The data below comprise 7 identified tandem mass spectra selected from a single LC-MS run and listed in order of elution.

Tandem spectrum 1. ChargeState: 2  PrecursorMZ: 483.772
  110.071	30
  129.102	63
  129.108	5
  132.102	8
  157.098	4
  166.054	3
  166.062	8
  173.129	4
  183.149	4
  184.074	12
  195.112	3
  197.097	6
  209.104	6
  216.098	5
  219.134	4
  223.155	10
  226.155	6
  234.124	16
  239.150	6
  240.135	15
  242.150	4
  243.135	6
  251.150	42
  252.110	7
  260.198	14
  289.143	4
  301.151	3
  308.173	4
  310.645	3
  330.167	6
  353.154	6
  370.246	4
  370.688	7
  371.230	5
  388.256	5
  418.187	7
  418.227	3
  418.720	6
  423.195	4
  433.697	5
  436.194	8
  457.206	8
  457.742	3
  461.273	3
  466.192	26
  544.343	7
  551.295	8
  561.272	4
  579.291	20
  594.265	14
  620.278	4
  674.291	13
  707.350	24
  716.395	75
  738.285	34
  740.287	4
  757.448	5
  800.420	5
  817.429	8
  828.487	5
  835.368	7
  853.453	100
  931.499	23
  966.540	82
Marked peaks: 110.071 (imm. H); 129.102 (int GV-CO); 132.102 (y1); 157.098 (int GV); 223.155 (a2); 251.150 (b2); 260.198 (y2); 308.173 (b3); 370.246 (y3-H2O); 371.230 (y3-NH3); 388.256 (y3); 418.227 (b8++); 418.720 (y8-NH3++); 423.195 (b4); 544.343 (y5); 551.295 (a6); 561.272 (b6-H2O); 579.291 (b6); 707.350 (b7); 716.395 (y7); 817.429 (b8-H2O); 853.453 (y8); 966.540 (precursor)
Candidate peptides:
1. IHGDGVQKI [99%]
Mods: none
Formula: C42H71N13O13
From protein: Intermembrane lipid transfer protein VPS13B (VPS13B, Q7Z7G8)
Residues: 2110-2118
Measured neutral mass: 965.529 Da
Residues whose order the peaks leave open: G5-V6

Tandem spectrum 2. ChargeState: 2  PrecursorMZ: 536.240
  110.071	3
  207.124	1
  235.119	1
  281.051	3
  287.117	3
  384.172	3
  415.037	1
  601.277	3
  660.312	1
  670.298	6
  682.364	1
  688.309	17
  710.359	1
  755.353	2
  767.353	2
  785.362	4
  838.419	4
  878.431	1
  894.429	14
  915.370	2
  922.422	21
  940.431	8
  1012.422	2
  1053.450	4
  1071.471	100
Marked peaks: 110.071 (imm. H); 287.117 (y2); 384.172 (y3); 601.277 (b5); 660.312 (a6); 670.298 (b6-H2O); 688.309 (b6); 767.353 (b7-H2O); 785.362 (b7); 894.429 (a8); 915.370 (y8); 922.422 (b8); 1071.471 (precursor)
Candidate peptides:
1. RPMSESPHM [99%]
Mods: none
Formula: C43H70N14O14S2
From protein: mRNA decay activator protein ZFP36L1 (ZFP36L1, Q07352)
Residues: 280-288
Measured neutral mass: 1070.465 Da
Residues whose order the peaks leave open: P2-E5

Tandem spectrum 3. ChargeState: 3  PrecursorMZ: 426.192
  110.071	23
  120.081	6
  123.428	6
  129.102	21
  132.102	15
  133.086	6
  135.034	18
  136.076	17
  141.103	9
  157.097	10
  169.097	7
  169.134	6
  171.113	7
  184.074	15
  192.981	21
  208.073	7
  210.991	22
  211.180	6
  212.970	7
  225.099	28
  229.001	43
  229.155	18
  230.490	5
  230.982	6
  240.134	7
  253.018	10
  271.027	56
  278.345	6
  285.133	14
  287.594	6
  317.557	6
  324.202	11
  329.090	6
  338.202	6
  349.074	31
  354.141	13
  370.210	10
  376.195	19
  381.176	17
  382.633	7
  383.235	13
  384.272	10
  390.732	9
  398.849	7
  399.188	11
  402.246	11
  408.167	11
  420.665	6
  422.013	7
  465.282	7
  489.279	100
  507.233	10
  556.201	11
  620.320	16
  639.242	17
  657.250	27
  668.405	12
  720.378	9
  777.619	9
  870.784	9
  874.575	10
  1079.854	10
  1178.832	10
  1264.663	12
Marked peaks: 110.071 (imm. H); 132.102 (y1); 225.099 (b2); 354.141 (b3); 402.246 (y3); 489.279 (y4); 556.201 (b5); 620.320 (y5); 639.242 (b6-H2O); 657.250 (b6)
Candidate peptides:
1. SHESDTMSNRI [99%]
Mods: none
Formula: C49H81N17O21S
From protein: E3 ubiquitin-protein ligase UBR3 (UBR3, Q6ZT12)
Residues: 433-443
Measured neutral mass: 1275.554 Da
Residues whose order the peaks leave open: S1-H2, S4-D5, N9-R10

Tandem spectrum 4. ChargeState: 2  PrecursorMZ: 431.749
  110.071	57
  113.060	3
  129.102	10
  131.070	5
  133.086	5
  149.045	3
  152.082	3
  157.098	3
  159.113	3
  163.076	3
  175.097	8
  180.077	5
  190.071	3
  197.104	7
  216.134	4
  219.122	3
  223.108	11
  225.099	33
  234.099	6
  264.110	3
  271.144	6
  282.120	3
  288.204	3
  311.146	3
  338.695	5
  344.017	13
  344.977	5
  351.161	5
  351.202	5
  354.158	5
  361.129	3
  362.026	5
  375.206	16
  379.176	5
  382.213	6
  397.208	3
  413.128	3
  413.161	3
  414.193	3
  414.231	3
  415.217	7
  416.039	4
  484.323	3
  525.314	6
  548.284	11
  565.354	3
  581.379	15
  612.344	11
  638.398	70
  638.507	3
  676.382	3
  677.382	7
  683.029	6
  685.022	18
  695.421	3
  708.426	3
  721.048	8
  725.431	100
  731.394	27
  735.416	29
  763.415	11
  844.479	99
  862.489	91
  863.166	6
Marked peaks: 110.071 (imm. H); 197.104 (a2); 225.099 (b2); 264.110 (b3-H2O); 282.120 (b3); 288.204 (y2); 351.202 (int GPPV); 379.176 (b4); 484.323 (y4); 581.379 (y5); 638.398 (y6); 725.431 (y7); 731.394 (b7); 862.489 (precursor)
Candidate peptides:
1. HSGPPVRL [99%]
Mods: none
Formula: C38H63N13O10
From protein: FK506-binding protein-like (FKBPL, Q9UIM3)
Residues: 180-187
Measured neutral mass: 861.483 Da
Residues whose order the peaks leave open: P5-V6

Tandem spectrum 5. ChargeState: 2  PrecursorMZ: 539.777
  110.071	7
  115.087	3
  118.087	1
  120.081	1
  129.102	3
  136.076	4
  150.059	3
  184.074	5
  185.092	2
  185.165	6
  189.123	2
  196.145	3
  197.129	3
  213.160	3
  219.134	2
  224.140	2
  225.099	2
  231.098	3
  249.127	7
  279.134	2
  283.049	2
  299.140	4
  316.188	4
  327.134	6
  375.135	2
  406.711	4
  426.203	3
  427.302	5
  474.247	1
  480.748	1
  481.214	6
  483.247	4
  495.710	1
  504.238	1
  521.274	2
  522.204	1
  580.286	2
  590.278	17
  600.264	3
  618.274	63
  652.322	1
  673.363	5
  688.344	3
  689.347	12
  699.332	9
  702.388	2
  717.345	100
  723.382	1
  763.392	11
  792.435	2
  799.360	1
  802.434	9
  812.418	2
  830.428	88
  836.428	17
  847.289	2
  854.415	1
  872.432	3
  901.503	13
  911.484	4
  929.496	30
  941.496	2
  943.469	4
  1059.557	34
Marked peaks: 110.071 (imm. H); 150.059 (y1); 185.165 (int VL-CO); 213.160 (int VL); 225.099 (b2); 249.127 (y2); 406.711 (b7-H2O++); 481.214 (b4); 590.278 (a5); 600.264 (b5-H2O); 618.274 (b5); 689.347 (a6); 699.332 (b6-H2O); 717.345 (b6); 802.434 (a7); 812.418 (b7-H2O); 830.428 (b7); 901.503 (a8); 911.484 (b8-H2O); 929.496 (b8); 941.496 (y8)
Candidate peptides:
1. HSQQHVLVM [99%]
Mods: none
Formula: C46H75N15O13S
From protein: Huntingtin (HTT, P42858)
Residues: 2824-2832
Measured neutral mass: 1077.539 Da
Residues whose order the peaks leave open: none

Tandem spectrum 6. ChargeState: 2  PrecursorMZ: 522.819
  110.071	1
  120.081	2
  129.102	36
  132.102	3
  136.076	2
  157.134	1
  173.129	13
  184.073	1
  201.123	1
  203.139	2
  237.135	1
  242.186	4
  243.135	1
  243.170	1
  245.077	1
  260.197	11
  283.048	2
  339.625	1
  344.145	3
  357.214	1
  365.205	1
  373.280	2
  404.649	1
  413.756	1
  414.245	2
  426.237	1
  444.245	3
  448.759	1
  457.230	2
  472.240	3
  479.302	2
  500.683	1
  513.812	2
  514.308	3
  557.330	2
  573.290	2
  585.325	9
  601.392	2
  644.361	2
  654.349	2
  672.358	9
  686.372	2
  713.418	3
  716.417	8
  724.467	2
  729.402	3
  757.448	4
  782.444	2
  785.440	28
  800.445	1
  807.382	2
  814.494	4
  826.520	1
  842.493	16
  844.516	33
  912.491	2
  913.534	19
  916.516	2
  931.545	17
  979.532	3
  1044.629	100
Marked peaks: 132.102 (y1); 173.129 (a2); 201.123 (b2); 242.186 (y2-H2O); 243.170 (y2-NH3); 260.197 (y2); 344.145 (int DEV); 357.214 (int LKD); 373.280 (y3); 413.756 (y7-H2O++); 414.245 (y7-NH3++); 426.237 (b4-H2O); 444.245 (b4); 448.759 (b8-NH3++); 457.230 (int DEVL); 472.240 (int KDEV); 479.302 (y8++); 513.812 (precursor-H2O++); 514.308 (precursor-NH3++); 573.290 (b5); 601.392 (y5); 644.361 (a6); 654.349 (b6-H2O); 672.358 (b6); 716.417 (y6); 757.448 (a7); 785.440 (b7); 844.516 (y7); 913.534 (b8); 1044.629 (precursor)
Candidate peptides:
1. SLKDEVLKI [99%]
Mods: none
Formula: C47H85N11O15
From protein: Small ribosomal subunit protein uS5 (RPS2, P15880)
Residues: 101-109
Measured neutral mass: 1043.623 Da
Residues whose order the peaks leave open: none

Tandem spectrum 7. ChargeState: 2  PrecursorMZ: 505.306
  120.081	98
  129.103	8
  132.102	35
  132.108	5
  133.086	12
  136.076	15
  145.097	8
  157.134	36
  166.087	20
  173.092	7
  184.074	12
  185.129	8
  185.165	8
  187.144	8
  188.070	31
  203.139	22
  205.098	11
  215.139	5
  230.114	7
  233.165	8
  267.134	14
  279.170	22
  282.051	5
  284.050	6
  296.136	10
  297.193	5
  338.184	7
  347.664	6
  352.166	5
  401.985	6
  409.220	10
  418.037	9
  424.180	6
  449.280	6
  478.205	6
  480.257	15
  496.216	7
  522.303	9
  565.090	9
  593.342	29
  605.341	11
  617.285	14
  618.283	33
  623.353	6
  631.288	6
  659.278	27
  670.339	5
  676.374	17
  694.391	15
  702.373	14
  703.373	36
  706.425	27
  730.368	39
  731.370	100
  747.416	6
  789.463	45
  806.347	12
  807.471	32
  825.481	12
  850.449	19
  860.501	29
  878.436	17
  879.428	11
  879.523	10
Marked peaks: 132.102 (y1); 157.134 (a2); 185.129 (b2); 203.139 (y2); 296.136 (int ASH); 338.184 (int SHI); 409.220 (int LASH); 480.257 (b5); 593.342 (b6); 706.425 (b7); 789.463 (b8-H2O); 807.471 (b8); 825.481 (y8); 860.501 (b9-H2O)
Candidate peptides:
1. ALASHILTAL [99%]
Mods: none
Formula: C46H80N12O13
From protein: DNA fragmentation factor subunit alpha (DFFA, O00273)
Residues: 236-245
Measured neutral mass: 1008.597 Da
Residues whose order the peaks leave open: A1-L2, A3-H5

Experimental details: Derived from Homo sapiens. Recorded for this sample: material: primary tumor tissue (colon); clinical group: colorectal adenocarcinoma; extract: HLA class I peptides (W6/32 immunoprecipitation). No protease was used to prepare these peptides. What were the spectra measured on? Orbitrap Ascend.